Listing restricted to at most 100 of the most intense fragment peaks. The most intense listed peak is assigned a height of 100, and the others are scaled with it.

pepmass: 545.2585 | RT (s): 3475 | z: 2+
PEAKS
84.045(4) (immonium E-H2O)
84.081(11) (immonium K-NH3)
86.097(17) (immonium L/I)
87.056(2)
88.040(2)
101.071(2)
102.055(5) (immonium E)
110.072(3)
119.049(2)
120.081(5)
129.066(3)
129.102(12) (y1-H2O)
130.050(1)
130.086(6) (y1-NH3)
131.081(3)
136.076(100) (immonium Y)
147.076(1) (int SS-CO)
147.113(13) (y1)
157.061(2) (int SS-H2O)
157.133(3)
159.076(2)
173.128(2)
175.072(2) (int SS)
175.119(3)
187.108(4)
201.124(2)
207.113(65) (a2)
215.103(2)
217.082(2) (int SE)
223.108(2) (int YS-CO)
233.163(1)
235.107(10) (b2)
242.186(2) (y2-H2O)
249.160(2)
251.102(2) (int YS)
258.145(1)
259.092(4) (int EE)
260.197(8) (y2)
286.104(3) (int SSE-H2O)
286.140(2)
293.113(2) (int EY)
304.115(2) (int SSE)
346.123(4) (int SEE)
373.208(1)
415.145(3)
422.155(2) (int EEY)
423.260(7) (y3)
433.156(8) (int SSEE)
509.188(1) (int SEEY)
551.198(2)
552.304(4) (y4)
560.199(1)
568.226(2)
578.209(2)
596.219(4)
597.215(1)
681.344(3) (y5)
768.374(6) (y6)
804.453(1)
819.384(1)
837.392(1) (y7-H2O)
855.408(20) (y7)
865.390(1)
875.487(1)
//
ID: AYSSEEYLK
Match confidence: secure, 99%
Modified residues: none | Explained intensity: 83% | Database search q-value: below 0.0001

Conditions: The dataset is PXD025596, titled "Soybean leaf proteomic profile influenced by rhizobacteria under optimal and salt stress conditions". The sample was sourced from Glycine max. Experimental condition: material: leaf; setting: growth chamber, vermiculite; time: 28 days after planting. Proteins were digested with trypsin. Mass spectrometer used: Q Exactive HF.